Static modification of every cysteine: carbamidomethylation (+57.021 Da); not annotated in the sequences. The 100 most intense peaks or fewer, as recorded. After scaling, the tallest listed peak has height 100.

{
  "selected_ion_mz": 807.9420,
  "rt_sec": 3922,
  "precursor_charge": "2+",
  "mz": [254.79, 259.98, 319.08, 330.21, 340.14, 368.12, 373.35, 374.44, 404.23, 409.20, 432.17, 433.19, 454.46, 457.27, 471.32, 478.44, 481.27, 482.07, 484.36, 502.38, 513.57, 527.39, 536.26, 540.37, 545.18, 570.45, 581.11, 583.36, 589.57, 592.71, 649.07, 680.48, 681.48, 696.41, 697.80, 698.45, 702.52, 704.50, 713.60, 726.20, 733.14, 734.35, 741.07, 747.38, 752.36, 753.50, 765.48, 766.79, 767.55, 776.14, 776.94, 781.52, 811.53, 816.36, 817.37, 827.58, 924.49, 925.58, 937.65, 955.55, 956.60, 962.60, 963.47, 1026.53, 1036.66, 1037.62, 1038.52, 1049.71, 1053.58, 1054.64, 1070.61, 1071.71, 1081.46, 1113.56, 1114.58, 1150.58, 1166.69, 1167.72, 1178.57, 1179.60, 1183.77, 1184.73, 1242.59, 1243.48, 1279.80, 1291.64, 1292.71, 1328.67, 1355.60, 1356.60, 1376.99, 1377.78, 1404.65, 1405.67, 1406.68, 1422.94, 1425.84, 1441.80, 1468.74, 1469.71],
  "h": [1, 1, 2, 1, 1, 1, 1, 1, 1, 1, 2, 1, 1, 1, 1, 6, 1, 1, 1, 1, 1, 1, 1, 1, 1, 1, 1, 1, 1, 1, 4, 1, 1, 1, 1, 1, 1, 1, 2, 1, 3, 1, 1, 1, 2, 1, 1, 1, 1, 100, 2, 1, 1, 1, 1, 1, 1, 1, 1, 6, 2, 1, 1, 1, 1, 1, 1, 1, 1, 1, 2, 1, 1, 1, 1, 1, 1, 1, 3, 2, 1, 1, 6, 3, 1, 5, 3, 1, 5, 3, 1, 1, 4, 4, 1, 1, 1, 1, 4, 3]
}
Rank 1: [+42.0106]-M[+15.9949]EIIDRPLSELIK, secure, 99%
Formula: C71H123N17O23S
Theoretical neutral mass: 1613.8698 Da
Error: -0.2 ppm
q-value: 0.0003
Measured neutral mass: 1613.869 Da
Fragment ions:
- y8, 955.55
- y8 2+, 478.44
- y11 2+ +IID, 649.07
- b10, 1242.59
- b11 +L, 1355.60
- b12 +I, 1468.74
- y8 isotope, 956.60
- b10 isotope, 1243.48
- b11 isotope, 1356.60
- b12 isotope, 1469.71

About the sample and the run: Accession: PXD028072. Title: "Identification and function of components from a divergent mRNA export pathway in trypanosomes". The origin of the sample is Trypanosoma cruzi Dm28c. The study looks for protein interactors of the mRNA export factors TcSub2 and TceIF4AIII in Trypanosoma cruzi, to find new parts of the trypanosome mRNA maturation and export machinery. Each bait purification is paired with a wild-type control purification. Experimental condition: strain: Dm28c; treatment: pull-down bait TcSub2. The enzyme used for digestion was trypsin. Which instrument? LTQ Orbitrap XL ETD. The fragment scans are low resolution (about ±0.5 m/z).